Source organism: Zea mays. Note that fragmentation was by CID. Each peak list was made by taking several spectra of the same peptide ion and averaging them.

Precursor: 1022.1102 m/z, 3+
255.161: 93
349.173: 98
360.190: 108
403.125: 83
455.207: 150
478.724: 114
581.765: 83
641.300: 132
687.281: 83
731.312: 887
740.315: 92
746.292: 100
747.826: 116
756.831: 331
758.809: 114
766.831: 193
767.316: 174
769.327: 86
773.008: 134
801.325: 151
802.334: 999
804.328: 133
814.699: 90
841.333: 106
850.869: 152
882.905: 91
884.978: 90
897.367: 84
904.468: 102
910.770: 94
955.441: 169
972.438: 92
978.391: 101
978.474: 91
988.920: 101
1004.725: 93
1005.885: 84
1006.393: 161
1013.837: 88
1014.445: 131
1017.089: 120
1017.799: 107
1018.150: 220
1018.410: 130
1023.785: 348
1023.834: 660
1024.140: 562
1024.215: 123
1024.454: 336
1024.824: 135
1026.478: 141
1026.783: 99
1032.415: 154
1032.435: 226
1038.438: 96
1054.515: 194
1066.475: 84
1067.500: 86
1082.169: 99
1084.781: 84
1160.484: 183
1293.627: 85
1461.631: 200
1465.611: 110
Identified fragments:
y3: 349.173
y6: 740.315
y8: 1032.435
y9: 1160.484
y12: 1461.631
y12^2+: 731.312
y15^2+: 897.367
y17^2+: 1005.885
b4: 455.207
b8: 955.441
b9: 1054.515
b13^2+: 766.831
b14^2+: 802.334
b15^2+: 850.869
y8-18: 1014.445
y17^2+ isotope: 1006.393
Proposed peptides: {"DPELHYSLVGC[+57.0215]TC[+57.0215]APGFQYEDFEMAK": "90%"}
PTMs: carbamidomethylation on C11 and carbamidomethylation on C13
Calculated mass: 3063.3089 Da
Cleavages seen: 11 of 25
Residues whose order the peaks leave open: D1-L4, H5-L8, G10-C11, T12-C13, G16-F17, Y19-E20, D21-E23, M24-K26